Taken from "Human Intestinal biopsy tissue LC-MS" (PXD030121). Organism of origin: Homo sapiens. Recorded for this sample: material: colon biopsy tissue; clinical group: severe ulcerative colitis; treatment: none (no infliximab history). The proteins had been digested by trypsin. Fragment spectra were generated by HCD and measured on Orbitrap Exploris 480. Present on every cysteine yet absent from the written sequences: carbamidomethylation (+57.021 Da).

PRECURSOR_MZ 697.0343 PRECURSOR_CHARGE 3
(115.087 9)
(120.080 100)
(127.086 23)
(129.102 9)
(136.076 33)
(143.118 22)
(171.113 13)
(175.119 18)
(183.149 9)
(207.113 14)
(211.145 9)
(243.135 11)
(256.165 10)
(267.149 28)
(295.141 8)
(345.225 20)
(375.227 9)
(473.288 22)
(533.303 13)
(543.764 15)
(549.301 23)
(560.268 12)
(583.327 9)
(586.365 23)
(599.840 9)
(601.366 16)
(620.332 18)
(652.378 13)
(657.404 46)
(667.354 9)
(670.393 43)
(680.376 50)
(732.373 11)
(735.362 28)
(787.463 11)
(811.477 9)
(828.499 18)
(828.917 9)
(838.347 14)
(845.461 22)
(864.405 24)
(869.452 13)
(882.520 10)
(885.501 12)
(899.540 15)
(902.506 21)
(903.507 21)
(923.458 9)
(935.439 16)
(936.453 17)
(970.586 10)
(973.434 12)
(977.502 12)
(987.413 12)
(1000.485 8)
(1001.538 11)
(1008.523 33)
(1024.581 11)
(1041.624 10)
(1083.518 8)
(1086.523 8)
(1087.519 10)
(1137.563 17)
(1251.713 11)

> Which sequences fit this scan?
AVYTQDCPLAAAK[+43.0058]AIQGLR, probability 90%

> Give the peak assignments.
136.076 imm Y, 143.118 a2, 171.113 b2, 175.119 y1, 256.165 internal-LAA, 345.225 y3, 473.288 y4, 586.365 y5, 657.404 y6, 811.477 y7-NH3, 828.499 y7, 838.347 b7, 869.452 y16-H2O(2+), 882.520 y8-NH3, 899.540 y8, 970.586 y9, 1024.581 y10-NH3, 1041.624 y10

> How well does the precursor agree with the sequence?
Theory gives m/z 697.0335; the error is then +1.2 ppm.

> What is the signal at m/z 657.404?
m/z 657.404: y6, the last 6 residues (AIQGLR), charge 1+.

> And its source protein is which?
Alanine--tRNA ligase, cytoplasmic (AARS1, P49588), residues 665 to 683.